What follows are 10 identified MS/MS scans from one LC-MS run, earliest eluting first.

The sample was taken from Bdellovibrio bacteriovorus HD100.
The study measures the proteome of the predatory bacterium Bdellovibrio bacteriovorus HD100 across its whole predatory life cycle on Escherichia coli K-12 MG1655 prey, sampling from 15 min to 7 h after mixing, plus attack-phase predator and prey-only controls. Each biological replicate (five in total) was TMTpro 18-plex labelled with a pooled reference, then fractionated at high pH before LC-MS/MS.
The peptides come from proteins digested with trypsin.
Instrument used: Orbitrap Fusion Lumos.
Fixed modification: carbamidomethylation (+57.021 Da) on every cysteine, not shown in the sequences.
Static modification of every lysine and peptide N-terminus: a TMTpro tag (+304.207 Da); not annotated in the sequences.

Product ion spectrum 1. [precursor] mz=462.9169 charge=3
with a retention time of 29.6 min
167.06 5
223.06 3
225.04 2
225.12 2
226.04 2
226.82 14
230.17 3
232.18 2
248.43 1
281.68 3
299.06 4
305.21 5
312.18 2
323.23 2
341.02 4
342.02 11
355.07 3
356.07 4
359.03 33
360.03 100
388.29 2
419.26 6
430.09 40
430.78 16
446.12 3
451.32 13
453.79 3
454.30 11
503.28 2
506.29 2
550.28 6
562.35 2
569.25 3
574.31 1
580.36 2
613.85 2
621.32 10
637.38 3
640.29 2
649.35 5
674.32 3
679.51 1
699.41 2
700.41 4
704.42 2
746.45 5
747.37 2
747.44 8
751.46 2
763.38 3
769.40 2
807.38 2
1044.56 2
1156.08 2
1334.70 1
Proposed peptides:
- NSDEGEK (90%)
Fragment ions:
* 451.32 = y1
* 621.32 = b3
* 419.26 = b1
* 305.21 = intact tag
* 637.38 = y3
* 281.68 = y2-H2O++
* 506.29 = b2
* 807.38 = b5
* 562.35 = y2-H2O
* 580.36 = y2

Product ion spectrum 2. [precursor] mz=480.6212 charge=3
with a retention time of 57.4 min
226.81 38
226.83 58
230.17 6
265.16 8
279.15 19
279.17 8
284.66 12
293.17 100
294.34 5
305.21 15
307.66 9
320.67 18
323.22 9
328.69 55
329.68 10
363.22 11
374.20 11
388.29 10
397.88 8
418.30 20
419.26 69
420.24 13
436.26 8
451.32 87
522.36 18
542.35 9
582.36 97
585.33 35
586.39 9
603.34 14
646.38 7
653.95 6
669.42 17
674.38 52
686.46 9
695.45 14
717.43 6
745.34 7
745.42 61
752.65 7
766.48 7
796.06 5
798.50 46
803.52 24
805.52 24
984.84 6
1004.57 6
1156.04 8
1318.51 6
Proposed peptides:
- NPSAALMK (99%)
Fragment ions:
* 582.36 = y2
* 451.32 = y1
* 419.26 = b1
* 745.42 = b5
* 674.38 = b4
* 585.33 = b3-H2O
* 305.21 = intact tag
* 603.34 = b3
* 695.45 = y3
* 766.48 = y4
* 646.38 = a4
* 1004.57 = y7-NH3
* 717.43 = a5

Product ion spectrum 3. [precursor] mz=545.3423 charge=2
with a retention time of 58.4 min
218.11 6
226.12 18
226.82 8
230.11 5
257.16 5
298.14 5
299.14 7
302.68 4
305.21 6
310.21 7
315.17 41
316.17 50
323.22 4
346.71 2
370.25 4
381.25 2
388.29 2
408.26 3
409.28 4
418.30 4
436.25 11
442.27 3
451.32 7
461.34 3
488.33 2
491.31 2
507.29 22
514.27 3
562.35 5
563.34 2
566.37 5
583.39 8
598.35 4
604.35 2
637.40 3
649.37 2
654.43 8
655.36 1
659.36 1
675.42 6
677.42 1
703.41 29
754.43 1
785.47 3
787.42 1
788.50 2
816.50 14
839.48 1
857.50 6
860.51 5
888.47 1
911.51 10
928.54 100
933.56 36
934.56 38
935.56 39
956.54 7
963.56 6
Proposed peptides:
- MAPVIVR (98%)
Fragment ions:
* 703.41 = b4
* 507.29 = b2
* 816.50 = b5
* 436.25 = b1
* 654.43 = y6
* 583.39 = y5
* 305.21 = intact tag
* 675.42 = a4
* 566.37 = y5-NH3
* 257.16 = y2-NH3
* 370.25 = y3-NH3
* 637.40 = y6-NH3
* 408.26 = a1
* 788.50 = a5
* 604.35 = b3

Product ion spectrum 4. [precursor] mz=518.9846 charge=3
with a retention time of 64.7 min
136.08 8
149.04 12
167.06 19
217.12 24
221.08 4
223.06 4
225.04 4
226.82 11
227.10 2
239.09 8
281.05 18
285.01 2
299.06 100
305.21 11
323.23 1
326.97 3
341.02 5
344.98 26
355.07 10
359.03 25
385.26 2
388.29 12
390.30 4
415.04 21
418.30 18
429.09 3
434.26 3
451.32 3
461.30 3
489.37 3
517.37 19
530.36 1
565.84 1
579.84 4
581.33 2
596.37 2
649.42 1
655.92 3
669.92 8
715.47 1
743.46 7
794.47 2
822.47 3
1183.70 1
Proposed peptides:
- LVPEYKPT (98%)
Fragment ions:
* 217.12 = y2
* 517.37 = b2
* 418.30 = b1
* 305.21 = intact tag
* 136.08 = imm Y
* 669.92 = b6++
* 743.46 = b4
* 390.30 = a1
* 822.47 = int PEYK
* 489.37 = a2
* 794.47 = y4-H2O
* 715.47 = a4
* 649.42 = y3

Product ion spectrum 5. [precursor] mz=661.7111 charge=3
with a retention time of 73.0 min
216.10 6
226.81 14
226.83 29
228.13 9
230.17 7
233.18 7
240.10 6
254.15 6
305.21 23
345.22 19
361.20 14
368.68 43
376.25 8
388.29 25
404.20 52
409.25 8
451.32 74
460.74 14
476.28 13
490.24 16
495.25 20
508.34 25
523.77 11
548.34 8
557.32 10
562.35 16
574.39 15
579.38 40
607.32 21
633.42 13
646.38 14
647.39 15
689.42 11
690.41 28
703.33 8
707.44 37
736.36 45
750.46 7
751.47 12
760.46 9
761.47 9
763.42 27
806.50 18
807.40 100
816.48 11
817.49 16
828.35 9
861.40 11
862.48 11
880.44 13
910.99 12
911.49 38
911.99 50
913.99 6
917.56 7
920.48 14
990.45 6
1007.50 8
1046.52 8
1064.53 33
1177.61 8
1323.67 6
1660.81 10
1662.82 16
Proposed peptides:
- GNMEALSGLVQQK (99%)
Fragment ions:
* 807.40 = b5
* 451.32 = y1
* 736.36 = b4
* 579.38 = y2
* 707.44 = y3
* 1064.53 = b8
* 690.41 = y3-NH3
* 305.21 = intact tag
* 607.32 = b3
* 806.50 = y4
* 562.35 = y2-NH3
* 920.48 = b6
* 476.28 = b2
* 1046.52 = b8-H2O

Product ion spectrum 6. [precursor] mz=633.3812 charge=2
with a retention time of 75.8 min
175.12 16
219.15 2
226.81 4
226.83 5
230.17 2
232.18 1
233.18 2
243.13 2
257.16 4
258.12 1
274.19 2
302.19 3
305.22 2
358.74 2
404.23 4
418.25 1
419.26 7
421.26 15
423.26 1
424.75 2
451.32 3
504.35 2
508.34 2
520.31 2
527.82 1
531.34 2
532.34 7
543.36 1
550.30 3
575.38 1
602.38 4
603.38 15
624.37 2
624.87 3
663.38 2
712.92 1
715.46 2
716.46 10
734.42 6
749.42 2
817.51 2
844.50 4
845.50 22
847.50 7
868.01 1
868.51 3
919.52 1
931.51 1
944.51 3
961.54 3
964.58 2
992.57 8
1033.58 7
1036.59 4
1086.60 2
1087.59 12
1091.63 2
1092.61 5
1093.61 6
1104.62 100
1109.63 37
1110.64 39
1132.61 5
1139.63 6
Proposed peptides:
- NLALEFVR (99%)
Fragment ions:
* 845.50 = b5
* 175.12 = y1
* 603.38 = b3
* 421.26 = y3
* 716.46 = b4
* 992.57 = b6
* 532.34 = b2
* 419.26 = b1
* 847.50 = y7
* 734.42 = y6
* 404.23 = y3-NH3
* 257.16 = y2-NH3
* 550.30 = y4
* 624.87 = precursor-NH3++
* 624.37 = precursor-H2O++
* 663.38 = y5
* 1091.63 = b7
* 274.19 = y2
* 305.22 = intact tag
* 504.35 = a2
* 964.58 = a6
* 817.51 = a5
* 575.38 = a3

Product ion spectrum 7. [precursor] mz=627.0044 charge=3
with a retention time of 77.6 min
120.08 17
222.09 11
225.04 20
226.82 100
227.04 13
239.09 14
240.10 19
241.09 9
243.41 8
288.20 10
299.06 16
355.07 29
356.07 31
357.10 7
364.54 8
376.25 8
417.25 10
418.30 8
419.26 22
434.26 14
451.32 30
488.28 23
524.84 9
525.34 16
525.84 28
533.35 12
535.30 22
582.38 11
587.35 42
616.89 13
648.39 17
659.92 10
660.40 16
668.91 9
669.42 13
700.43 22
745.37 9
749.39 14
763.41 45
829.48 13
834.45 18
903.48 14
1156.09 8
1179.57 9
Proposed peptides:
- ETIDASEELVAEIR (99%)
Fragment ions:
* 763.41 = b4
* 587.35 = y5
* 488.28 = y4
* 700.43 = y6
* 535.30 = b2
* 834.45 = b5
* 648.39 = b3
* 434.26 = b1
* 903.48 = b6-H2O
* 829.48 = y7
* 417.25 = y3
* 288.20 = y2
* 1179.57 = b8

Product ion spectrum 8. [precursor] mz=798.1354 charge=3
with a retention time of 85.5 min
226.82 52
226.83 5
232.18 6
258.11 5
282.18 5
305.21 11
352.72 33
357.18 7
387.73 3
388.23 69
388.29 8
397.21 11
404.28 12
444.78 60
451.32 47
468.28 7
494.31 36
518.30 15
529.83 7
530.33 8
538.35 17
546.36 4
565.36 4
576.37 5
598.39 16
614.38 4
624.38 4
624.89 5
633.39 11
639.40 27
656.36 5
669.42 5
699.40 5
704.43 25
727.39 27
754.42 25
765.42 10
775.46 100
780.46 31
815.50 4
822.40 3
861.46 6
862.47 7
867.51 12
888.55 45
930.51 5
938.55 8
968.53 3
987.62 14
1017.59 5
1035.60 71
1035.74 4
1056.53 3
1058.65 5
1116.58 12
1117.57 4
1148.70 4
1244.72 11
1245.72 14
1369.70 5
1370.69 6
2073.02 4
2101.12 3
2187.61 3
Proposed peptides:
- VTAGAALVAADIPALDTSK (99%)
Fragment ions:
* 775.46 = b6
* 1035.60 = y7
* 451.32 = y1
* 888.55 = b7
* 639.40 = y3
* 704.43 = b5
* 754.42 = y4
* 538.35 = y2
* 518.30 = y7++
* 1245.72 = y9-H2O
* 987.62 = b8
* 867.51 = y5
* 404.28 = b1
* 305.21 = intact tag
* 1244.72 = b11
* 397.21 = int ADIP
* 633.39 = b4
* 938.55 = y6
* 357.18 = int VAAD
* 1017.59 = y7-H2O
* 1058.65 = b9
* 576.37 = b3
* 258.11 = int AAD
* 282.18 = int IPA
* 1148.70 = y8

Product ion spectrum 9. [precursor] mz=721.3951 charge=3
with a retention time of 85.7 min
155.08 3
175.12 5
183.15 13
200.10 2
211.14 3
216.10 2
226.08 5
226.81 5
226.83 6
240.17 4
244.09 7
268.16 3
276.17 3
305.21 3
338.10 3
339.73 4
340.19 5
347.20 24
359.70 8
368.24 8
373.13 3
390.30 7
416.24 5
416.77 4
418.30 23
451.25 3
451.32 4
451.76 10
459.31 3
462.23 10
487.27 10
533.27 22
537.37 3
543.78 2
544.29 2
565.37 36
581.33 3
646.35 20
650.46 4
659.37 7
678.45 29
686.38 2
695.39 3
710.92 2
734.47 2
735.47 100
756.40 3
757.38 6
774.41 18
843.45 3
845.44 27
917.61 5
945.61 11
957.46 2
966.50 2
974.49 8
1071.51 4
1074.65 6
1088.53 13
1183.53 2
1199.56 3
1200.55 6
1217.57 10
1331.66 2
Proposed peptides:
- IFLGPIENEAQLADATR (99%)
Fragment ions:
* 735.47 = b4
* 565.37 = b2
* 678.45 = b3
* 845.44 = y8
* 347.20 = y3
* 418.30 = b1
* 533.27 = y5
* 646.35 = y6
* 774.41 = y7
* 183.15 = int PI-CO
* 1088.53 = y10
* 945.61 = b6
* 1217.57 = y11
* 462.23 = y4
* 974.49 = y9
* 390.30 = a1
* 244.09 = int EN
* 1200.55 = y11-NH3
* 1074.65 = b7
* 757.38 = y7-NH3
* 175.12 = y1
* 340.19 = int PIE
* 917.61 = a6
* 226.08 = int EN-H2O
* 650.46 = a3
* 1071.51 = y10-NH3
* 155.08 = int GP
* 305.21 = intact tag
* 373.13 = int ENE
* 211.14 = int PI
* 756.40 = y7-H2O
* 1199.56 = y11-H2O
* 276.17 = y2
* 537.37 = a2
* 268.16 = int LGP
* 216.10 = int EN-CO
* 200.10 = int AQ
* 957.46 = y9-NH3

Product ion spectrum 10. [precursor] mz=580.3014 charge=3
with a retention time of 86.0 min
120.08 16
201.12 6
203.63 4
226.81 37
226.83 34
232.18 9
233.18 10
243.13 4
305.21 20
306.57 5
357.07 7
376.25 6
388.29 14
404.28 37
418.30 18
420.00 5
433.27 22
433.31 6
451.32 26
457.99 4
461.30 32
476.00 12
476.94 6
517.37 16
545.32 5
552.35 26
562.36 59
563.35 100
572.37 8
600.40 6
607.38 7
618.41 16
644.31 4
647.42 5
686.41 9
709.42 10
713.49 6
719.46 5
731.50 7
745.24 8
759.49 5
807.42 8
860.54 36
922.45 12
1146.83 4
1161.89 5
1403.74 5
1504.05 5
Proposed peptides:
- VPANMDDFAWLR (90%)
Fragment ions:
* 404.28 = b1
* 305.21 = intact tag
* 120.08 = imm F
* 922.45 = y7
* 686.41 = b4
* 807.42 = y6
* 572.37 = b3
* 545.32 = y4